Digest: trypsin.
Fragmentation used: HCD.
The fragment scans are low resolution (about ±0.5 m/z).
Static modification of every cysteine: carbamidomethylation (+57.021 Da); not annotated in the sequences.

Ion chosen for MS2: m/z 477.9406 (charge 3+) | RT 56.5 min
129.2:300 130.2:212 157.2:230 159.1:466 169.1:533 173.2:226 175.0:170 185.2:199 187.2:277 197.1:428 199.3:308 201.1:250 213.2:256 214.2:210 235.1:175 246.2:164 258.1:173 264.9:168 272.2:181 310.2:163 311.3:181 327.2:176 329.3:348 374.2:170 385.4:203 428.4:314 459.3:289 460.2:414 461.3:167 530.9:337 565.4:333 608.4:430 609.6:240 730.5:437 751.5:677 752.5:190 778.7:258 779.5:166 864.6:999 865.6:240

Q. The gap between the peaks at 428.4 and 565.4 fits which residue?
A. The gap comes to 137.0. The residue that fits is histidine (H), residue mass 137.1.

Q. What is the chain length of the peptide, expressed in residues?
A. 14 residues long.

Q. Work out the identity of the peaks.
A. 272.2 = y2 +PR, 329.3 = y3 +G, 428.4 = y4 +V, 565.4 = y5 +H, 751.5 = y7 +SV, 864.6 = y8 +L, 530.9 = y10^2 +PV, 159.1 = b2 +TG, 258.1 = b3 +V, 311.3 = y3-H2O, 752.5 = y7 isotope, 865.6 = y8 isotope

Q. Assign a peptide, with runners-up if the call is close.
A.
  TGVNPVLSVHVGPR, almost certain

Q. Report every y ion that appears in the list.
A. y2, y3, y4, y5, y7, y8 and y10.

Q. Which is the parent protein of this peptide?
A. DegV domain-containing protein DR_0500 (DR_0500, Q9RX15), residues 259 to 272.

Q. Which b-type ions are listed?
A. b2 and b3.